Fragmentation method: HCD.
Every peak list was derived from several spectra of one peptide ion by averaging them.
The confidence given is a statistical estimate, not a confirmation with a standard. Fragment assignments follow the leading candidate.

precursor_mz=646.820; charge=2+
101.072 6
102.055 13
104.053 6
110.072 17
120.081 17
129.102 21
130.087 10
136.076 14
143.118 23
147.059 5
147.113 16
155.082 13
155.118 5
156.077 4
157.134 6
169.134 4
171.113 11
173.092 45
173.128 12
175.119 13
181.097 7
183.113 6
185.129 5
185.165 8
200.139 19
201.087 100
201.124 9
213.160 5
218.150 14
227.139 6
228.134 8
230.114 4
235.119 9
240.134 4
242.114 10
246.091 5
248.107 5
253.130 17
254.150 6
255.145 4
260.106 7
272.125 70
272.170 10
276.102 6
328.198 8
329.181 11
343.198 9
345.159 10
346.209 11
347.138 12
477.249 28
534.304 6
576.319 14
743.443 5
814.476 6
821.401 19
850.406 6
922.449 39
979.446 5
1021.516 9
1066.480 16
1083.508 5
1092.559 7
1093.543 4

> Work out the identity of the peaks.
immonium Q 101.072
immonium E 102.055
immonium M 104.053
y1-H2O+ 129.102
y1-NH3+ 130.087
AV-CO internal 143.118
y1+ 147.113
AV internal 171.113
a2+ 173.092
y2-H2O+ 200.139
b2+ 201.087
y2-NH3+ 201.124
y2+ 218.150
C(pam)A internal 246.091
TC(pam)-CO internal 248.107
MQ internal 260.106
b3+ 272.125
TC(pam) internal 276.102
y3-H2O+ 328.198
y3-NH3+ 329.181
C(pam)AV internal 345.159
y3+ 346.209
TC(pam)A internal 347.138
y4+ 477.249
y5+ 576.319
y7+ 821.401
y8+ 922.449
y9+ 1021.516
y10+ 1092.559

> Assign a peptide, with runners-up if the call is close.
1) AEAVTC(pam)AVMQAK | 99%

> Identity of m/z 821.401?
The ion y7+ accounts for m/z 821.401: the last 7 residues (CAVMQAK), charge 1+.

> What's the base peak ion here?
m/z 201.087, ion b2+, the first 2 residues (AE), charge 1+.

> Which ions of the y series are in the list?
y1, y2, y3, y4, y5, y7, y8, y9 and y10.